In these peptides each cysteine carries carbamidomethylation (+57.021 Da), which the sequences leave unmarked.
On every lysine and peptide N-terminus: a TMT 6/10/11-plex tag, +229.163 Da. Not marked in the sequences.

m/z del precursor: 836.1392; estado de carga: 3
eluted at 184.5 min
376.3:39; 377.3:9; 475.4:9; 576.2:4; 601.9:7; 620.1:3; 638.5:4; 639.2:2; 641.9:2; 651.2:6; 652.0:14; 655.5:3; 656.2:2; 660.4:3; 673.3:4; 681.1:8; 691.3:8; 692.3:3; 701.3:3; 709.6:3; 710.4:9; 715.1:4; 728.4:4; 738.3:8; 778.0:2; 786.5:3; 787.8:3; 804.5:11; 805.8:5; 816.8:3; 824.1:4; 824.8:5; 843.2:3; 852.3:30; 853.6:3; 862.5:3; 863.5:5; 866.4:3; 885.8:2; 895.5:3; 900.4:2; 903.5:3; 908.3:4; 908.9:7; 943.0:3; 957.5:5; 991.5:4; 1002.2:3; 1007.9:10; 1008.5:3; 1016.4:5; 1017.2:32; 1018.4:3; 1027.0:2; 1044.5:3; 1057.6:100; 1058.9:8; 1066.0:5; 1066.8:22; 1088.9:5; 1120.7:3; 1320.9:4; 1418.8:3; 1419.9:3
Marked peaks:
376.3 y1
377.3 y1+i
475.4 y2
660.4 b10^2
691.3 y4
692.3 y4+i
786.5 y5-18
804.5 y5
852.3 b14^2
862.5 b5
1007.9 b17-18^2 or b17-17^2
1057.6 b18-18^2
1418.8 b11
1419.9 b11+i
Possible peptides:
#1 IWDMSSGLTVVGQVLDTVK (prob. 99%)
PTMs: only the fixed ones
Molecular formula: C107[13C]8H190N24[15N]2O33S
Bonds covered: 7 of 18
Source protein: DNA double-strand break repair Rad50 ATPase (PAPYR_5885, A0ABQ8UKV2)
Taxon: Paratrimastix pyriformis
Measured neutral mass: 2505.396 Da
Residues whose order the peaks leave open: I1-S5, S6-V10, G12-V14, D16-T17

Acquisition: The sample comes from Paratrimastix pyriformis. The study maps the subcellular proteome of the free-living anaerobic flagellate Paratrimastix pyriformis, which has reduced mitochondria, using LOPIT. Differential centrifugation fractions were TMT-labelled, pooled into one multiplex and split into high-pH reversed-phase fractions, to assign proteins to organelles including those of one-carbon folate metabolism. Sample details: material: cells; tmt channels: differential centrifugation subcellular fractions (LOPIT). The proteins were cleaved with trypsin. For these measurements the instrument was Orbitrap Fusion and fragmentation was done by CID. Fragment tolerance: 0.5 m/z.